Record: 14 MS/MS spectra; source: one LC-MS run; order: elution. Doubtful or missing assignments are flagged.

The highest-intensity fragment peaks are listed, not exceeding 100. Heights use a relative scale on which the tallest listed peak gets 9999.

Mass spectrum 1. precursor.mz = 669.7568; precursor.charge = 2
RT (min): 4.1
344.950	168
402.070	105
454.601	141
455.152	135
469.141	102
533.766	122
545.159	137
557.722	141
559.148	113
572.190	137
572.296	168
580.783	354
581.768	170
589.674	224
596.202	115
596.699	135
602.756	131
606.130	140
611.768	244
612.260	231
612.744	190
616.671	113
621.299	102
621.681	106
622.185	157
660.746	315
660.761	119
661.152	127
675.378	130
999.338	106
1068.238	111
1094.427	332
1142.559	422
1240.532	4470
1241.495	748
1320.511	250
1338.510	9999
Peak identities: b9^2 596.70, b9-H3PO4 1094.43, parent-H2O^2 660.75, parent 1338.51
Suggested sequence: RSS[Phospho]RS[Phospho]VEDDK
Match confidence: 20%
Alternatives: RS[Phospho]SRS[Phospho]VEDDK [20%]; RS[Phospho]S[Phospho]RSVEDDK [15%]
The doubt is over which residue is modified.
Neutral mass: 1337.499 Da

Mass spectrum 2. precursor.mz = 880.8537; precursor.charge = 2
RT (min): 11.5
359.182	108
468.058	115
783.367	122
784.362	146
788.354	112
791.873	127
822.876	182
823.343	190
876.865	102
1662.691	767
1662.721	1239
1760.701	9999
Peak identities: y13^2 823.34, parent 1760.70
Suggested sequence: DQDLASC[Carbamidomethyl]DRDRS[Phospho]SR
Match confidence: 20%
Alternatives: DQDLASC[Carbamidomethyl]DRDRSS[Phospho]R [20%]; DQDLAS[Phospho]C[Carbamidomethyl]DRDRSSR [15%]
The doubt is over which residue is modified.
Neutral mass: 1759.693 Da

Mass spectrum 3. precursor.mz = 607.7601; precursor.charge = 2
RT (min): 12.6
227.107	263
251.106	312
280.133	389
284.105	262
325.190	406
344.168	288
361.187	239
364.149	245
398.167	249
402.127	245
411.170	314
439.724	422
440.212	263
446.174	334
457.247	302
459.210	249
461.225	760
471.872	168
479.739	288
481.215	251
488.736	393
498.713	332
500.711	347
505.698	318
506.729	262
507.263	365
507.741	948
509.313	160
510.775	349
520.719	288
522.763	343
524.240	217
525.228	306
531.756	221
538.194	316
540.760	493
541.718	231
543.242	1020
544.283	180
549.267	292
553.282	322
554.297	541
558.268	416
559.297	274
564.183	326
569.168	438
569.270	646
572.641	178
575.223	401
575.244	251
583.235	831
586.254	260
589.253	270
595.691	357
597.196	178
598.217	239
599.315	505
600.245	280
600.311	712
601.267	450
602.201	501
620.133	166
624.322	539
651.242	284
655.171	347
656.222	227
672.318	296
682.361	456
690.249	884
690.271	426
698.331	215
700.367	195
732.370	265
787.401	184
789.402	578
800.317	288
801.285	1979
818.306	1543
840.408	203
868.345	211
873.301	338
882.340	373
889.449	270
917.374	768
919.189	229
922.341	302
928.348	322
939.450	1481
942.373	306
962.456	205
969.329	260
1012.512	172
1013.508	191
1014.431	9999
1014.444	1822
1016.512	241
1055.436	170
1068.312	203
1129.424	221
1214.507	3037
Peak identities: y4 575.22, y5 690.25, y6 818.31, y7 917.37, y8 1014.43, y9^2 543.24, y6-NH3 801.29, y8-H2O^2 498.71, b3-H2O 280.13, b5-H2O 507.26, parent 1214.51, PVQ internal 325.19, PVQD internal 440.21
Suggested sequence: EAPVQDQGY[Phospho]K
Match confidence: 99%
Alternatives: -
Modified residues: phosphorylation on Y9; Precursor mass error: +3.3 ppm; Intensity explained: 41%; Protein: Zinc finger protein 8 (ZNF8, P17098); Organism: Homo sapiens; Neutral mass: 1213.506 Da; Residues the ladder does not order: Q7-K10

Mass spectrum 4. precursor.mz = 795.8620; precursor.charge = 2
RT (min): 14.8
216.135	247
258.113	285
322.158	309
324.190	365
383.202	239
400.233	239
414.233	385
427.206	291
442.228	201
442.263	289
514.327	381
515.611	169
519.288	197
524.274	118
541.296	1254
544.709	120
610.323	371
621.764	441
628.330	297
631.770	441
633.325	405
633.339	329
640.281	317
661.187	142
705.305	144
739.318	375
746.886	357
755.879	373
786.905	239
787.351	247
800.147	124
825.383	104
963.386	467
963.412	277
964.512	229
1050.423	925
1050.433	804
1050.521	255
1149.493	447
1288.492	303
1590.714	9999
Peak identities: y4 519.29, y5 633.33, y7 963.39, y8 1050.42, y9 1149.49, y12^2 739.32, b4 442.23, b5 541.30, b6 628.33, b11 1288.49, b5-NH3 524.27, b6-H2O 610.32, a4 414.23, parent-NH3^2 787.35, parent 1590.71
Suggested sequence: LAEQVSSY[Phospho]NESKR
Match confidence: 95%
Alternatives: -
Modified residues: phosphorylation on Y8; Precursor mass error: +0.5 ppm; Intensity explained: 68%; Protein: GPALPP motifs-containing protein 1 (GPALPP1, Q8IXQ4); Organism: Homo sapiens; Neutral mass: 1589.709 Da; Residues the ladder does not order: A2-Q4, S7-Y8, E10-S11, K12-R13

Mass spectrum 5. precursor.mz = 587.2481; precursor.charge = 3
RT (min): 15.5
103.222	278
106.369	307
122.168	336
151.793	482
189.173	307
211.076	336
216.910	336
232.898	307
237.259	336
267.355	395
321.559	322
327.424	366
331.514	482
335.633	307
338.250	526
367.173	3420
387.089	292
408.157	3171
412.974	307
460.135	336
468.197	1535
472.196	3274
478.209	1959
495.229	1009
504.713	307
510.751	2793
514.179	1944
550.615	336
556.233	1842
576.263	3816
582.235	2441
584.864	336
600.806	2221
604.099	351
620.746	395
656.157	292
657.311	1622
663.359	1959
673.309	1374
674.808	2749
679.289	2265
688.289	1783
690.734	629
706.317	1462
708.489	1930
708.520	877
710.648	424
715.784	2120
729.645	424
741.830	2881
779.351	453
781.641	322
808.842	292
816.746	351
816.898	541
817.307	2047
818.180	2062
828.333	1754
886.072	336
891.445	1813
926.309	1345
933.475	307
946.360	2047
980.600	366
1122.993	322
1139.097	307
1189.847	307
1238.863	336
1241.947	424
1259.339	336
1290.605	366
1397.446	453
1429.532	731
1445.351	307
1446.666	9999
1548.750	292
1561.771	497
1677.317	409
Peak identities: y4 478.21, y6 706.32, y8 891.45, y9^2 510.75, b8 926.31, y13-H2O 1446.67, b8-H3PO4 828.33
Suggested sequence: S[Phospho]QVSEEEGKEVESDK
Match confidence: 75%
Alternatives: SQVS[Phospho]EEEGKEVESDK [15%]
The doubt is over which residue is modified.
Protein: Protein 4.1 (EPB41, P11171); Organism: Homo sapiens; Neutral mass: 1758.722 Da

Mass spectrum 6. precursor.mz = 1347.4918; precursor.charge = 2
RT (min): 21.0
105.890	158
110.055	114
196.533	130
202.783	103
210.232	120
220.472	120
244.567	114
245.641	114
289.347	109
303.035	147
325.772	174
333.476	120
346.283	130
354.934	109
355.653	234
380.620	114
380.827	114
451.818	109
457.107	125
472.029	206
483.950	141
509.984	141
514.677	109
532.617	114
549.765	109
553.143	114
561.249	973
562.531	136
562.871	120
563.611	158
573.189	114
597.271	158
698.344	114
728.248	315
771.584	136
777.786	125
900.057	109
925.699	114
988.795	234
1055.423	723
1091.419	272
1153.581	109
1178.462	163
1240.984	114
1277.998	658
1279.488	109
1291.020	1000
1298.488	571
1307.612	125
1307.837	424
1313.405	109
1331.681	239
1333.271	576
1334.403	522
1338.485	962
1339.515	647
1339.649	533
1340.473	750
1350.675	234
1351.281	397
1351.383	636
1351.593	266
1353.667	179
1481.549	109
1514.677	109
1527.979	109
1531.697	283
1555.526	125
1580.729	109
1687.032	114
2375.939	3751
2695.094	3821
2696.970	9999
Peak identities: y9 1091.42, y10 1178.46, b6 561.25, b7 728.25, parent-H3PO4^2 1298.49, parent-H2O^2 1338.49
Suggested sequence: VSTGDTS[Phospho]PC[Carbamidomethyl]GTEEDSSPAS[Phospho]PMHER
Match confidence: 35%
Alternatives: VSTGDTS[Phospho]PC[Carbamidomethyl]GTEEDSS[Phospho]PASPMHER [10%]; VS[Phospho]TGDTSPC[Carbamidomethyl]GTEEDSSPAS[Phospho]PMHER [5%]
The doubt is over which residue is modified.
Neutral mass: 2692.969 Da

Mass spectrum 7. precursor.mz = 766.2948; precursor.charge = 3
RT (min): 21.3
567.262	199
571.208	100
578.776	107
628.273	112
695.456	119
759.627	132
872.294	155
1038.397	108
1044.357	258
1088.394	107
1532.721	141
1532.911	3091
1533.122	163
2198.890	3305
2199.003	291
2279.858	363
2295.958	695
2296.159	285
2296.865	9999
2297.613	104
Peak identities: y4 567.26, b8 872.29, b10 1044.36, b11^2 571.21, parent 2296.87
Suggested sequence: HSC[Carbamidomethyl]SPMGDGDPEAMEES[Phospho]PRK
Match confidence: 60%
Alternatives: -
Neutral mass: 2295.863 Da

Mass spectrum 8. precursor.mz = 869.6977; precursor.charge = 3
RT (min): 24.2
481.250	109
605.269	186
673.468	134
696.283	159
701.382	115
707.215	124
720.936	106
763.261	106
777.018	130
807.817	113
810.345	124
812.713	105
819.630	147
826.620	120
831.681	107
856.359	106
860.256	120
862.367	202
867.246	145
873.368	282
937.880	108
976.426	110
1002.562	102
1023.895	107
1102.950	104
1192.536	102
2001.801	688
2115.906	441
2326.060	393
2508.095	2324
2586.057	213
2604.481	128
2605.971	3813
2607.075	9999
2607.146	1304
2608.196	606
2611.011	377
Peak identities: y14^2 873.37, y15^2 937.88, y17 2115.91, y19 2326.06, y20^3 831.68, b6 605.27, b8 862.37, parent 2607.08
Suggested sequence: GGS[Phospho]PIIQEPEEPSEHREESS[Phospho]PR
Match confidence: 45%
Alternatives: GGS[Phospho]PIIQEPEEPSEHREES[Phospho]SPR [10%]; GGS[Phospho]PIIQEPEEPS[Phospho]EHREESSPR [5%]
The doubt is over which residue is modified.
Neutral mass: 2606.071 Da

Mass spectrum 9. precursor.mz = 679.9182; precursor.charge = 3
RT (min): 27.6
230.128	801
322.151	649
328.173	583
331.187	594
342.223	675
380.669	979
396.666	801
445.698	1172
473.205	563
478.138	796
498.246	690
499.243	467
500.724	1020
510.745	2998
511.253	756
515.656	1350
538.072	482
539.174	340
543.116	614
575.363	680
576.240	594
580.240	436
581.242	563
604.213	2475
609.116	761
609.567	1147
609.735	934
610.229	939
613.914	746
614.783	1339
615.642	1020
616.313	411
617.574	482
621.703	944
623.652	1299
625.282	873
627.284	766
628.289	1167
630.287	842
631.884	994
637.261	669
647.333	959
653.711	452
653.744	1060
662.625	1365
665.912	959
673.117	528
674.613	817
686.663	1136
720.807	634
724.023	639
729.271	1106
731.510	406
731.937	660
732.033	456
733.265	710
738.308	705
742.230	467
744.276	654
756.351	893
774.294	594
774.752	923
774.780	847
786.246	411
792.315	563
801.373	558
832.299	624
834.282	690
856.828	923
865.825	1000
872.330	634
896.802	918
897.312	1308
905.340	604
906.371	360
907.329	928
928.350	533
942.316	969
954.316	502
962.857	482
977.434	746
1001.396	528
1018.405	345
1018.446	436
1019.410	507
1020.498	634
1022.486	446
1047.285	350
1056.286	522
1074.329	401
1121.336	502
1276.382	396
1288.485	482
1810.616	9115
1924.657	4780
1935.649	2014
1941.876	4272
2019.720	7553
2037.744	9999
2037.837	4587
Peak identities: y4 498.25, y5 627.28, y9^2 609.74, y11^2 774.75, y13 1810.62, y13^3 604.21, y14 1924.66, b5 733.27, y6-NH3 738.31, y10-NH3 1288.49, y13-H2O^2 896.80, y13-NH3^2 897.31, y14-NH3^2 954.32, b4-NH3 473.21, parent 2037.74
Suggested sequence: LNFDY[Phospho]SY[Phospho]GYQEHGER
Match confidence: 60%
Alternatives: LNFDY[Phospho]SYGY[Phospho]QEHGER [20%]; LNFDYS[Phospho]Y[Phospho]GYQEHGER [10%]; LNFDYS[Phospho]YGY[Phospho]QEHGER [5%]
The doubt is over which residue is modified.
Protein: La-related protein 1B (LARP1B, Q659C4); Organism: Homo sapiens; Neutral mass: 2036.733 Da

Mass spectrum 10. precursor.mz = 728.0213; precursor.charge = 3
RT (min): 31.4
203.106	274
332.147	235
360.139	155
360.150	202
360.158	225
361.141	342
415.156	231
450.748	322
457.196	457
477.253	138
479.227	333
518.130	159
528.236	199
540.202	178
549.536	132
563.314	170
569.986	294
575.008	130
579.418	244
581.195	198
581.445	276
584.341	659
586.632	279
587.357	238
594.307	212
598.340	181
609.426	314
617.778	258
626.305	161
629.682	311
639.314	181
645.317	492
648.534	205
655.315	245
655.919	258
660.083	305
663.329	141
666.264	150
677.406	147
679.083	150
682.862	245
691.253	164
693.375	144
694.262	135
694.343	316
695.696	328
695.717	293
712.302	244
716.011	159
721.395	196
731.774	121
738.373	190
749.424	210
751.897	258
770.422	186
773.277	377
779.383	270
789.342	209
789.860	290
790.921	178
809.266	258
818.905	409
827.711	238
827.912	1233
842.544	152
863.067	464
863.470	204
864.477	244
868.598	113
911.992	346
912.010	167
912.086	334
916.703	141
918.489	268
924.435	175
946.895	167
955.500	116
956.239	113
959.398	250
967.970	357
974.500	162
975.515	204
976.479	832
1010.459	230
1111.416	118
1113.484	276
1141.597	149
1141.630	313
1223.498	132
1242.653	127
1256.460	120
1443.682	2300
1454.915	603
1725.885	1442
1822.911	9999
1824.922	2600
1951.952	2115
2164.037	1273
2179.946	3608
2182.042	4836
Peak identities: y6 584.34, y10 1010.46, y12^2 617.78, y15^2 779.38, y16^2 827.91, y17 1725.89, y18 1822.91, y19 1951.95, y19^2 976.48, b3 360.14, b4 457.20, b5 528.24, b7 738.37, y16-H2O^2 818.91, y19-NH3^2 967.97, a2 203.11, a3 332.15, parent 2182.04
Suggested sequence: TEEPAPIPISHSATS[Phospho]PPGSVK
Match confidence: 65%
Alternatives: TEEPAPIPISHSAT[Phospho]SPPGSVK [20%]
The doubt is over which residue is modified.
Protein: Sal-like protein 1 (SALL1, Q9NSC2); Organism: Homo sapiens; Neutral mass: 2181.042 Da

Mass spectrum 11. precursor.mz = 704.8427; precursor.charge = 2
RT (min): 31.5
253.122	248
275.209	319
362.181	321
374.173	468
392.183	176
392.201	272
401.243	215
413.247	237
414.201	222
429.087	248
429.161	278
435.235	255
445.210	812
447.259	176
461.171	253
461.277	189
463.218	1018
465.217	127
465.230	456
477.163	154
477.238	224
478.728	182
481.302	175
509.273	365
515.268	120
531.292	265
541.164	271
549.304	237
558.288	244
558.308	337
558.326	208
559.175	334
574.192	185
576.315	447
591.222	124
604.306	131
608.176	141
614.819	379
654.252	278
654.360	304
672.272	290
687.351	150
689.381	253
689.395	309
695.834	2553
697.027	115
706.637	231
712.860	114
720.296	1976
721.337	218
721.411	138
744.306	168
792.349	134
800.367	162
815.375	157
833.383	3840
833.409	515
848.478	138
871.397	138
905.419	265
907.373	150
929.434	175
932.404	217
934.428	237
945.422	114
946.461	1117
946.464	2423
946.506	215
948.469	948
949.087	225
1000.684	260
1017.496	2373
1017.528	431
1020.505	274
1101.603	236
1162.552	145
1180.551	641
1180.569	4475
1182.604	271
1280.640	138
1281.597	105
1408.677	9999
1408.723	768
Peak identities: y2 275.21, y5 720.30, y6 833.38, y7 946.46, y8 1017.50, y9 1180.57, b3 392.18, b4 463.22, b6 689.38, b7 932.40, y6-H2O 815.38, y7-NH3 929.43, y7-NH3^2 465.22, y9-H2O 1162.55, b3-H2O 374.17, b4-H2O 445.21, b5-H2O 558.29, parent-H2O^2 695.83, parent 1408.68, VYAL internal 447.26, YALL internal 461.28, Y[Phospho]SDK internal 574.19
Suggested sequence: EVYALLY[Phospho]SDKK
Match confidence: 99%
Alternatives: -
Modified residues: phosphorylation on Y7; Precursor mass error: +1.5 ppm; Intensity explained: 66%; Protein: DNA methyltransferase 1-associated protein 1 (DMAP1, Q9NPF5); Organism: Homo sapiens; Neutral mass: 1407.671 Da; Residues the ladder does not order: E1-V2, S8-D9

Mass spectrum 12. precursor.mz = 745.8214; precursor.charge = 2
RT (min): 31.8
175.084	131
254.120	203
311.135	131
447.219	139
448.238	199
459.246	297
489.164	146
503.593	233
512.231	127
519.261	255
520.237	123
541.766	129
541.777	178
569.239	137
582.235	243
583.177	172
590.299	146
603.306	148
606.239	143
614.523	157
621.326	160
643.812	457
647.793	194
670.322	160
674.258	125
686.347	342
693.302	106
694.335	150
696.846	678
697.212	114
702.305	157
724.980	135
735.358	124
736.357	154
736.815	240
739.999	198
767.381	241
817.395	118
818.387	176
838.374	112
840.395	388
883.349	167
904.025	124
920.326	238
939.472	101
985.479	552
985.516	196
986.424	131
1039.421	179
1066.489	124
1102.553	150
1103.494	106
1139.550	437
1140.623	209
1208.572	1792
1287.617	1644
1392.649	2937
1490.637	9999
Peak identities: y6 686.35, y7 817.40, y9 985.48, y10^2 541.77, y11 1139.55, y13^2 702.31, b7 674.26, b9 920.33, y12-H3PO4 1208.57, y13-H2O^2 693.30, b4-H3PO4 311.14, parent-H3PO4^2 696.85, parent-H2O^2 736.82, parent 1490.64
Suggested sequence: SPS[Phospho]GPPAMDLEGPR
Match confidence: 90%
Alternatives: S[Phospho]PSGPPAMDLEGPR [10%]
The doubt is over which residue is modified.
Modified residues: phosphorylation on S3; Precursor mass error: +0.7 ppm; Intensity explained: 56%; Protein: Amyloid-beta A4 precursor protein-binding family A member 3 (APBA3, O96018); Organism: Homo sapiens; Neutral mass: 1489.628 Da; Residues the ladder does not order: P2-S3, P6-A7, L10-R14

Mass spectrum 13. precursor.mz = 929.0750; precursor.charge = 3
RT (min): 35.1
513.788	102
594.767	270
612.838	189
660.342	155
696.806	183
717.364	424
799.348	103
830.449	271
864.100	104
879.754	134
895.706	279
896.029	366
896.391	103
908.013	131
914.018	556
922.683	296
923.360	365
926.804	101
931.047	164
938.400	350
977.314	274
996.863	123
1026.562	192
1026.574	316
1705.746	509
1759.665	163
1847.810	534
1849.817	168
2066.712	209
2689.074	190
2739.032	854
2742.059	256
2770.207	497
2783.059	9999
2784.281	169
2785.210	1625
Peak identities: y11^2 594.77, y13^2 696.81, y18 1847.81, b8 938.40, b15^2 799.35, b17-H2O^2 896.39, parent 2785.21
Suggested sequence: EDSRGS[Phospho]LIPEGATGFPDQGNTGENTR
Match confidence: 35%
Alternatives: EDS[Phospho]RGSLIPEGATGFPDQGNTGENTR [25%]
The doubt is over which residue is modified.
Neutral mass: 2784.203 Da

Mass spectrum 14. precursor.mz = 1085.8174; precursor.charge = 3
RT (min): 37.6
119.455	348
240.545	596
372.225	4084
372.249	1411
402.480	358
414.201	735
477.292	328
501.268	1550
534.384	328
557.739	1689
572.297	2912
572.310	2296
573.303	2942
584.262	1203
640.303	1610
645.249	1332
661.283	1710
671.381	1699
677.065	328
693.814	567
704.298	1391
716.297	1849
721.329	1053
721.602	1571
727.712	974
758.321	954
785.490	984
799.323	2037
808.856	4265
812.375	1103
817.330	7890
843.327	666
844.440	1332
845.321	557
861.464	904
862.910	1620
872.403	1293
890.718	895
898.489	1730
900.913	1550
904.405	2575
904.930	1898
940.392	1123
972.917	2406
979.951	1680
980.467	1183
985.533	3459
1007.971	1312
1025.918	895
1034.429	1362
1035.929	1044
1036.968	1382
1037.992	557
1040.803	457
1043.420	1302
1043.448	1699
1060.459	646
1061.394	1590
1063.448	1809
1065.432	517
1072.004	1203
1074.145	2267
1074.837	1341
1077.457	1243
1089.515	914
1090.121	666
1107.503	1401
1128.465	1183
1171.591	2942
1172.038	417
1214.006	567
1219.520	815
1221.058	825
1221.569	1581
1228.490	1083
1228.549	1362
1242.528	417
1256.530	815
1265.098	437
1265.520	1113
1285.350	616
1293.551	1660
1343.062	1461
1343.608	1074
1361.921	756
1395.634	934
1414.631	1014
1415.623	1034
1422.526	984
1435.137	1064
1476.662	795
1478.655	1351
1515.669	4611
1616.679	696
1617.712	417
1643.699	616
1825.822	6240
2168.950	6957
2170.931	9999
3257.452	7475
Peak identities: y3 372.23, y4 501.27, y5 572.31, y6 671.38, y8 898.49, y9 985.53, y11 1171.59, y12 1414.63, y13 1515.67, y14^2 808.86, y18^2 1007.97, y19^2 1072.00, y20^2 1107.50, y21^2 1172.04, b8-NH3 799.32, QGLD internal 414.20, y12 isotope 1415.62
Suggested sequence: TAQQNGDTPEAQGLDITTY[Phospho]GESNLVAEPQK
Match confidence: 90%
Alternatives: -
Modified residues: phosphorylation on Y19; Precursor mass error: -9.6 ppm; Intensity explained: 22%; Protein: Condensin complex subunit 2 (NCAPH, Q15003); Organism: Homo sapiens; Neutral mass: 3254.430 Da; Residues the ladder does not order: T1-P9, G13-I16, G20-E21, N23-L24, P28-K30

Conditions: The material is from Homo sapiens. Sample conditions: strain: HEK293T; material: cell lysate; extract: TiO2 phosphopeptide enrichment. The sample was digested using trypsin.